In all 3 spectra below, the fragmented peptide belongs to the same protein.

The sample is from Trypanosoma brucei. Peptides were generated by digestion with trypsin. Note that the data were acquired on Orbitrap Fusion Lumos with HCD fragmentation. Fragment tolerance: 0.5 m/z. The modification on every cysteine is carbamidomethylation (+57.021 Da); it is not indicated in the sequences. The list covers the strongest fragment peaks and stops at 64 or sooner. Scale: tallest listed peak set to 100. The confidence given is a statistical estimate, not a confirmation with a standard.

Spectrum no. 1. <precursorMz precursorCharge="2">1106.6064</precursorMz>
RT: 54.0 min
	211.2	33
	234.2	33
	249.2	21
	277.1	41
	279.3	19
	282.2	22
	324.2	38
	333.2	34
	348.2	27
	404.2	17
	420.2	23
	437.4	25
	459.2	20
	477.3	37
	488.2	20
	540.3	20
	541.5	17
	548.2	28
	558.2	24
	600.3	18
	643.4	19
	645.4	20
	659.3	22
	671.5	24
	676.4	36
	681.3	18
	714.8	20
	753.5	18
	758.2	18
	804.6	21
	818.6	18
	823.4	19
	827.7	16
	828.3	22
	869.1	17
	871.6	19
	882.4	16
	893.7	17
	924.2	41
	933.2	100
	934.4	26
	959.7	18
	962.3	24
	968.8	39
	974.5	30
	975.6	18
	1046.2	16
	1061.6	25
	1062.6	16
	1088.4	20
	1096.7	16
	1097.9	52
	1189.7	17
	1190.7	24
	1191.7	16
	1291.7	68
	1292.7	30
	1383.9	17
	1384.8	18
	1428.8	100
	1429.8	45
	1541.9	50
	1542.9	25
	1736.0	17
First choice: YIAPLLLHTESGLQGAAGSVSK
P(correct): 99%
Annotated peaks: 234.2: y2 | 249.2: a2 | 277.1: b2 | 333.2: y3 | 348.2: b3 | 420.2: y4 | 459.2: y5-18 | 477.3: y5 | 540.3: b5-18 | 548.2: y6 | 558.2: b5 | 643.4: a6 | 659.3: y8-17 | 671.5: b6 | 676.4: y8 | 714.8: y15^2 | 804.6: y9 | 924.2: y19-18^2 | 933.2: y19^2 | 959.7: y20-18^2 | 968.8: y20^2 | 974.5: y11 | 975.6: y11 isotope | 1061.6: y12 | 1062.6: y12 isotope | 1097.9: precursor-18^2 | 1190.7: y13 | 1191.7: y13 isotope | 1291.7: y14 | 1292.7: y14 isotope | 1428.8: y15 | 1429.8: y15 isotope | 1541.9: y16 | 1542.9: y16 isotope | 1736.0: b17

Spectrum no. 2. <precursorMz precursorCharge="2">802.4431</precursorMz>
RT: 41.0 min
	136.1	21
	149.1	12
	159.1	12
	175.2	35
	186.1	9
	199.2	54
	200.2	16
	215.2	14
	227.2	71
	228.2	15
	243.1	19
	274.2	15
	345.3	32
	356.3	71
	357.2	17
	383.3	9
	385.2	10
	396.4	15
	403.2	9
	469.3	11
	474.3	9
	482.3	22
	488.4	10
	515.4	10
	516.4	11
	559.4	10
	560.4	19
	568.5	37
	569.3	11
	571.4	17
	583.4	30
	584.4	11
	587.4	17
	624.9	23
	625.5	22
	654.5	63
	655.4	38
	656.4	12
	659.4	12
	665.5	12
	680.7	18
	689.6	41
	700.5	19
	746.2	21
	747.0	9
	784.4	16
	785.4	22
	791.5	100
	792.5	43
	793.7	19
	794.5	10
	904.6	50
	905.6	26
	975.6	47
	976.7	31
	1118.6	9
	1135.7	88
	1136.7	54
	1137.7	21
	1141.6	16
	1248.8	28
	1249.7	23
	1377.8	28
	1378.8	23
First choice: LLEICALHATHAVR
P(correct): 99%
Annotated peaks: 175.2: y1 | 199.2: a2 | 227.2: b2 | 274.2: y2 | 345.3: y3 | 356.3: b3 | 357.2: b3 isotope | 396.4: y7^2 | 469.3: b4 | 482.3: y4 | 488.4: y9^2 | 568.5: y10^2 | 583.4: y5 | 584.4: y5 isotope | 624.9: y11^2 | 654.5: y6 | 689.6: y12^2 | 700.5: b6 | 746.2: y13^2 | 791.5: y7 | 792.5: y7 isotope | 904.6: y8 | 905.6: y8 isotope | 975.6: y9 | 976.7: y9 isotope | 1118.6: y10-17 | 1135.7: y10 | 1136.7: y10 isotope | 1248.8: y11 | 1249.7: y11 isotope | 1377.8: y12 | 1378.8: y12 isotope

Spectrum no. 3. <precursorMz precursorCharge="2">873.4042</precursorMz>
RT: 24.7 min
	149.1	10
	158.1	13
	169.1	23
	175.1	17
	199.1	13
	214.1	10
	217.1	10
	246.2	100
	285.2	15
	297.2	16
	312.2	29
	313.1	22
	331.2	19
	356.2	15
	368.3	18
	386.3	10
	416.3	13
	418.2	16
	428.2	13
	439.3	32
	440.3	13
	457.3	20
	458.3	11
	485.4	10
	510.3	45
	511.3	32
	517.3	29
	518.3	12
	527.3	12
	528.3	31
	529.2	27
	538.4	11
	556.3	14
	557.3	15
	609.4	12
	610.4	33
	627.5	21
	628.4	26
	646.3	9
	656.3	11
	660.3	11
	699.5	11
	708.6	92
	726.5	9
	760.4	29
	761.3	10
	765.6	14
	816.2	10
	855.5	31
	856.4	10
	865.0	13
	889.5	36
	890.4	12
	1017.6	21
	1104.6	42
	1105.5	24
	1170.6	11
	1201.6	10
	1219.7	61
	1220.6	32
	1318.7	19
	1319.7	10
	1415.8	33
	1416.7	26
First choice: DTNPVDSKENEVGDAR
P(correct): 99%
Annotated peaks: 175.1: y1 | 199.1: b2-18 | 217.1: b2 | 246.2: y2 | 331.2: b3 | 418.2: y4 | 428.2: b4 | 510.3: b5-17 | 517.3: y5 | 518.3: y5 isotope | 527.3: b5 | 610.4: y11^2 | 628.4: y6-18 | 646.3: y6 | 708.6: y13^2 | 760.4: y7 | 761.3: y7 isotope | 765.6: y14^2 | 816.2: y15^2 | 889.5: y8 | 890.4: y8 isotope | 1017.6: y9 | 1104.6: y10 | 1105.5: y10 isotope | 1201.6: y11-18 or a11 | 1219.7: y11 | 1220.6: y11 isotope | 1318.7: y12 | 1319.7: y12 isotope | 1415.8: y13 | 1416.7: y13 isotope

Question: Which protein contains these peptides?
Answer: Uncharacterized protein (Tb08.26N11.110, Q582A8).

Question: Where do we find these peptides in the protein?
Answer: LLEICALHATHAVR (258-271), DTNPVDSKENEVGDAR (317-332), YIAPLLLHTESGLQGAAGSVSK (413-434).

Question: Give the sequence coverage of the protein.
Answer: The peptides cover 52 of the 587 residues, i.e. 9%.